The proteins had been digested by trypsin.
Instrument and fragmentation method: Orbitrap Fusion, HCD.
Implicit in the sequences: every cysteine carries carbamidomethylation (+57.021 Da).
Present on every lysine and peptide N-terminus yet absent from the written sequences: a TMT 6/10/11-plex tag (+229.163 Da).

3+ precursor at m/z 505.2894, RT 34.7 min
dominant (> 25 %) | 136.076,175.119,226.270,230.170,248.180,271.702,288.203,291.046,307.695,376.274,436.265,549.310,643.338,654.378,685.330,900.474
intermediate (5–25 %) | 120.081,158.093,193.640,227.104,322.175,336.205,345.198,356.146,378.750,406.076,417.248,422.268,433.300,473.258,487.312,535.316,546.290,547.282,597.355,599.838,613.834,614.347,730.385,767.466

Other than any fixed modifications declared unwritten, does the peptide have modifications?
Yes. Modification entry: deamidation on N3.

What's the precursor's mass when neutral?
The m/z less the proton mass (1.00728), all multiplied by 3, is 1512.846 Da.

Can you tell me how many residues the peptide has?
It has 11 residues.

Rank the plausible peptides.
RIN[Deamidated]GLSPEEIR, probability 90%

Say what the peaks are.
158.093 y1-NH3+, 175.119 y1+, 193.640 b1++, 227.104 int PE, 230.170 tag ion, 288.203 y2+, 307.695 b3++, 322.175 y5++, 336.205 b4++, 356.146 int PEE, 417.248 y3+, 436.265 b6++, 546.290 y4+, 549.310 b8++, 597.355 b3-NH3+, 613.834 b9++, 643.338 y5+, 654.378 b4-NH3+, 730.385 y6+, 767.466 b5-NH3+, 900.474 y8+

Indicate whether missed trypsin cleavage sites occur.
Yes, 1; the enzyme did not cut after R1.

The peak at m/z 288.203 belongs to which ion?
m/z 288.203 is due to y2+, that is, the last 2 residues (IR), charge 1+.